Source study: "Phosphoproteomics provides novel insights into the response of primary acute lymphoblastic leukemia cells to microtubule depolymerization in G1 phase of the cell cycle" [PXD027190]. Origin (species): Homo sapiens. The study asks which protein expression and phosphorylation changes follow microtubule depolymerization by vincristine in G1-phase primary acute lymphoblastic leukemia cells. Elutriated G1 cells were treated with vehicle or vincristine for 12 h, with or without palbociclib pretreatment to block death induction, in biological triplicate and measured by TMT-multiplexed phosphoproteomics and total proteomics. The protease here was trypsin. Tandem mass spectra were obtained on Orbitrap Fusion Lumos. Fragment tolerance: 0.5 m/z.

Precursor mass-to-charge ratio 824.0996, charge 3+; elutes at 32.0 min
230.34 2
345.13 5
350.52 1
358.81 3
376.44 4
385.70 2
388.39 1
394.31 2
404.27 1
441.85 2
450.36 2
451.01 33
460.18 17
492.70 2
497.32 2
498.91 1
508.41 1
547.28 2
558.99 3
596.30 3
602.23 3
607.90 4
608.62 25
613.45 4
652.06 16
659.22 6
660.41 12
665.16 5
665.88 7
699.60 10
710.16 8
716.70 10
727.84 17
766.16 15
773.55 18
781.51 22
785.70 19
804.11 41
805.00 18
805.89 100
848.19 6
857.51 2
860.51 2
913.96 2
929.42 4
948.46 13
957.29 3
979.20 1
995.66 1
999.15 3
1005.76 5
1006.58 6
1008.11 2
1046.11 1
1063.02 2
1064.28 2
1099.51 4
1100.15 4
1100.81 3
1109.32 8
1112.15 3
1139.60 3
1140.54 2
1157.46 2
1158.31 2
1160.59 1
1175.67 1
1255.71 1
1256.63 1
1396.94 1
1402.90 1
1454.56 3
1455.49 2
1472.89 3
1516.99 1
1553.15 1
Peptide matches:
1. (tmt)-DDSIISS(ph)LDVTDIAPSRK(tmt) (0.65)
2. (tmt)-DDSIIS(ph)SLDVTDIAPSRK(tmt) (0.30)
Source protein: DNA repair protein XRCC4 (XRCC4, Q13426); Position in protein: 254-271; Neutral mass: 2469.277 Da
Labelled peaks, assuming the first: [(805.89, "y12++"), (451.01, "y6++"), (608.62, "y9++"), (785.70, "b12++"), (773.55, "b5"), (460.18, "b2"), (660.41, "b4"), (699.60, "y4-NH3"), (716.70, "y4"), (665.88, "y10++"), (345.13, "b1"), (929.42, "b7-H3PO4"), (376.44, "y1"), (358.81, "y4++"), (1472.89, "b12-H3PO4"), (999.15, "b17-H3PO4++"), (957.29, "y16-H3PO4++"), (558.99, "y8++"), (547.28, "b3"), (1256.63, "b10-H3PO4")]